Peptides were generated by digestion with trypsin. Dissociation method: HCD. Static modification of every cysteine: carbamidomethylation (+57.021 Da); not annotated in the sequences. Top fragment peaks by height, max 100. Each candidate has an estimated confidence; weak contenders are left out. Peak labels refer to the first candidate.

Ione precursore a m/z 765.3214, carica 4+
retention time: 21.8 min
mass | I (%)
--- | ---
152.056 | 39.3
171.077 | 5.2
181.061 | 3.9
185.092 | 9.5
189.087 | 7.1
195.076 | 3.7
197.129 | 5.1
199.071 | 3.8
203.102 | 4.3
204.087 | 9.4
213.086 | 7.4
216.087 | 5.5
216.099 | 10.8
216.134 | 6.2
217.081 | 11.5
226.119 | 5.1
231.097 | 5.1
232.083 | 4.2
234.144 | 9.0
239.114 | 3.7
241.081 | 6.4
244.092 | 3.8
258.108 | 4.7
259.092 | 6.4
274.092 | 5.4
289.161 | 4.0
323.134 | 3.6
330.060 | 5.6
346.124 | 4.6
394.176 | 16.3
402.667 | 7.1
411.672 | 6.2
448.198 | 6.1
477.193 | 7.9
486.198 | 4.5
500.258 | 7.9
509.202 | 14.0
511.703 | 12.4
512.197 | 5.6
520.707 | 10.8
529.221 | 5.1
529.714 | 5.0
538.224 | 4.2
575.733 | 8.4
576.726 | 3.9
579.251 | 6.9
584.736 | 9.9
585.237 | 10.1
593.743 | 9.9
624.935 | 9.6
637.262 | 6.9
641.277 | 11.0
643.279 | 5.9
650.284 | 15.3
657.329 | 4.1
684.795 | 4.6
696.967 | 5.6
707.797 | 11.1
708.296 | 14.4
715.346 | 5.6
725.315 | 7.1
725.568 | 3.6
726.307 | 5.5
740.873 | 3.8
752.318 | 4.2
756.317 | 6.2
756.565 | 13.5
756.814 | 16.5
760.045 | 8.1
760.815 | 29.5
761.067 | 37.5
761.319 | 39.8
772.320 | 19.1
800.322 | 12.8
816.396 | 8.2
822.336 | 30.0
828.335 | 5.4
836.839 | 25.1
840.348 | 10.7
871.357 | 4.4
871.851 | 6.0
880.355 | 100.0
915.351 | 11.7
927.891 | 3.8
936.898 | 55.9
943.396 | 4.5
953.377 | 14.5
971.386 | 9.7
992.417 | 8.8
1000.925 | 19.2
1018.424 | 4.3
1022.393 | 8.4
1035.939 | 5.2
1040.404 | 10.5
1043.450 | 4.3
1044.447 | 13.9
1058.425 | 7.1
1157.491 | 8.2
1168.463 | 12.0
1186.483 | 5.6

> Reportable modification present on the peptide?
No, there is none to report.

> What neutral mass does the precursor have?
3057.256 Da, obtained as 4 × (m/z − 1.00728).

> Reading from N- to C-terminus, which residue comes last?
K, lysine.

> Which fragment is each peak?
y2 = 234.144, y3 = 394.176, y4 = 509.202, y5 = 637.262, y6 = 800.322, y7 = 915.351, y8 = 1043.450, y9 = 1157.491, y9++ = 579.251, y10++ = 643.279, y11++ = 707.797, y12++ = 772.320, y13++ = 836.839, y14++ = 880.355, y15++ = 936.898, y15+++ = 624.935, y16++ = 1000.925, y17++ = 1044.447, y23+++ = 943.396, b2 = 231.097, b6 = 726.307, b7 = 840.348, b8 = 971.386, b8++ = 486.198, b9 = 1058.425, b9++ = 529.714, b10 = 1186.483, b10++ = 593.743, b11++ = 650.284, y2-H2O = 216.134, y13-NH3++ = 828.335, y14-H2O++ = 871.357, y14-NH3++ = 871.851, y15-H2O++ = 927.891, y16-NH3++ = 992.417, y17-NH3++ = 1035.939, b2-H2O = 213.086, b6-H2O = 708.296, b7-H2O = 822.336, b7-H2O++ = 411.672, b8-H2O = 953.377, b8-H2O++ = 477.193, b9-H2O = 1040.404, b9-H2O++ = 520.707, b10-H2O = 1168.463, b10-H2O++ = 584.736, b10-NH3++ = 585.237, b11-H2O++ = 641.277, b12-H2O++ = 684.795, a2 = 203.102, parent-H2O++++ = 760.815, parent-NH3++++ = 761.067, int(SE-CO) = 189.087, int(SE-H2O) = 199.071, int(SQ) = 216.099, int(SE) = 217.081, int(TH) = 239.114, int(EE-H2O) = 241.081, int(EN) = 244.092, int(EQ) = 258.108, int(EE) = 259.092, int(SEE) = 346.124, parent-NH3++++ iso1 = 761.319

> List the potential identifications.
* ETQTHENMSQLSEEEQNKDYQDCSK - confident

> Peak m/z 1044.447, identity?
m/z 1044.447 is y17++: the last 17 residues (SQLSEEEQNKDYQDCSK), charge 2+.

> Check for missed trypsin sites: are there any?
Total missed: 1 (after K18).

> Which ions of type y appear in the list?
y2, y3, y4, y5, y6, y7, y8, y9, y10, y11, y12, y13, y14, y15, y16, y17 and y23.

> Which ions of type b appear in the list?
b2, b6, b7, b8, b9, b10 and b11.